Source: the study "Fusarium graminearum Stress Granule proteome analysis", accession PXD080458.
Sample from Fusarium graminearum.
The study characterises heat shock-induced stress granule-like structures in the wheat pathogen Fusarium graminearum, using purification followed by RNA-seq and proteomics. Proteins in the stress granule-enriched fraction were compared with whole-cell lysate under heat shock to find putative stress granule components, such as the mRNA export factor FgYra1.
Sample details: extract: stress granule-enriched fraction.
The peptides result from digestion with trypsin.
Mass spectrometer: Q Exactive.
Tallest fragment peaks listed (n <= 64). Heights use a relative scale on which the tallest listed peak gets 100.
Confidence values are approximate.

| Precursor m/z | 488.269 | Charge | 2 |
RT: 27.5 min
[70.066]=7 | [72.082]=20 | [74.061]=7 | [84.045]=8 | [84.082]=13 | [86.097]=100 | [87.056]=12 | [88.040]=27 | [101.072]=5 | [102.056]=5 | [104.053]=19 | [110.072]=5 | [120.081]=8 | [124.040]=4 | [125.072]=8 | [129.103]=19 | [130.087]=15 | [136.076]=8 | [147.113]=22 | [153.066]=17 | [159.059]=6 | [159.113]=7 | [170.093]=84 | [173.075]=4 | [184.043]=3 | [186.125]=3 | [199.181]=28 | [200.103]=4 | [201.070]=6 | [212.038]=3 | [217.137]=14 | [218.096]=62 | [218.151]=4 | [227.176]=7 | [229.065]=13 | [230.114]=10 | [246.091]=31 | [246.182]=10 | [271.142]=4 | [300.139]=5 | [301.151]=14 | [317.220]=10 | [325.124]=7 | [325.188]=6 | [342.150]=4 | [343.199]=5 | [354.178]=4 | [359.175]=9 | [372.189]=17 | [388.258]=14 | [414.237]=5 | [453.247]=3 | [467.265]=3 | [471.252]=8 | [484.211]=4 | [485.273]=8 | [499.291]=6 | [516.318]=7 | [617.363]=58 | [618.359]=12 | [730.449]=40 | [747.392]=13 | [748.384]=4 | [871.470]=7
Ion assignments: immonium L/I = 86.097 | a2 = 218.096 | y6 = 617.363 | y7 = 730.449 | b2 = 246.091 | y1 = 147.113 | immonium V = 72.082 | y1-H2O = 129.103 | immonium M = 104.053 | internal-TQAA = 372.189 | y1-NH3 = 130.087 | y4 = 388.258 | internal-TQA = 301.151 | b2-NH3 = 229.065 | immonium K-NH3 = 84.082 | a1 = 87.056 | y3 = 317.220 | y2 = 246.182 | internal-TQ = 230.114 | b3 = 359.175 | immonium Q-NH3 = 84.045 | y5 = 516.318 | immonium T = 74.061 | internal-ITQ-H2O = 325.188 | y5-NH3 = 499.291 | internal-ITQA = 414.237 | immonium Q = 101.072 | internal-ITQ = 343.199 | internal-QAA = 271.142 | b3-NH3 = 342.150 | internal-QA = 200.103
Call: NMITQAAVK
Probability correct: 99%
Calculated monoisotopic mass: 974.5219 Da | Explained intensity: 63% | Protein match: Methyltransferase (FUG_LOCUS18707, A0A2H3H3J1) | Protein's organism: Gibberella zeae | Observed mass: 974.523 Da | Order not shown by the fragments: N1-M2